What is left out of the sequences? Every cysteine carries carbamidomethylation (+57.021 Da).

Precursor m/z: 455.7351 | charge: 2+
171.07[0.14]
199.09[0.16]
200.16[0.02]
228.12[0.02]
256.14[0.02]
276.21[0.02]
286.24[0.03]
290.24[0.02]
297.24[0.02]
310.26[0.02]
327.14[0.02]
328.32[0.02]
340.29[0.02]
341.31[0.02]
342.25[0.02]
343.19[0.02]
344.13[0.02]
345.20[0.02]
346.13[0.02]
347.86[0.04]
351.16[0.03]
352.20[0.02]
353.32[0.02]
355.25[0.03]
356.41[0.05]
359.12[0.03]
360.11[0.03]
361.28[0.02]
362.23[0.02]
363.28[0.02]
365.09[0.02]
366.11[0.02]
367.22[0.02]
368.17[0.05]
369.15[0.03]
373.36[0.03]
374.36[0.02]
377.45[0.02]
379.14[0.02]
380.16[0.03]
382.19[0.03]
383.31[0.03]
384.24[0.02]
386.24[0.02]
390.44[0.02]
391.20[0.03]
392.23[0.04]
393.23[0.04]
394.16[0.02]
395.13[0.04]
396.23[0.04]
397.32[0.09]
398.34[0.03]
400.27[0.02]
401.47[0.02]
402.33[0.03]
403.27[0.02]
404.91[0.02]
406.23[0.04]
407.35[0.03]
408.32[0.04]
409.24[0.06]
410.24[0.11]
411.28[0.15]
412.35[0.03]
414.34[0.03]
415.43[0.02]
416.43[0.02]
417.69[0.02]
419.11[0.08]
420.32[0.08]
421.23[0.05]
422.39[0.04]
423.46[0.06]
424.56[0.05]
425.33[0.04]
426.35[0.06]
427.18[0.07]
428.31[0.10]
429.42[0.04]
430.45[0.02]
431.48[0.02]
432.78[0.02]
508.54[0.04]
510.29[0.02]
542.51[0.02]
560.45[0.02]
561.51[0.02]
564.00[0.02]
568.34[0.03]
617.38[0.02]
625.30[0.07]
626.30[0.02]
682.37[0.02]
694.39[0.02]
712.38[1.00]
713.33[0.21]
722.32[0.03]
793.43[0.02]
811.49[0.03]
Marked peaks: 712.38 y6; 713.33 y6 13C; 199.09 b2; 171.07 a2; 397.32 y7-H2O²⁺; 625.30 y5; 568.34 y4; 811.49 y7; 286.24 b3; 793.43 y7-H2O; 626.30 y5 13C
Hits:
#1 VVSGEYTR, 98%
Modified residues: none
Formula: C39H63N11O14
Theoretical neutral mass: 909.4556 Da
Precursor mass error: +0.1 ppm
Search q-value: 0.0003
From protein: COP-coated vesicle membrane protein (TCDM_06571, V5BBT5)
Residues: 56-63
Species: Trypanosoma cruzi

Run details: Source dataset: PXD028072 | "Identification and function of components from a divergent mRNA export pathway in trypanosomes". The sample is from Trypanosoma cruzi Dm28c. The sample: strain: Dm28c; genotype: wild type. Proteolysis was carried out with trypsin. The spectra were recorded on LTQ Orbitrap XL ETD. Fragment m/z values are accurate only to about 0.5.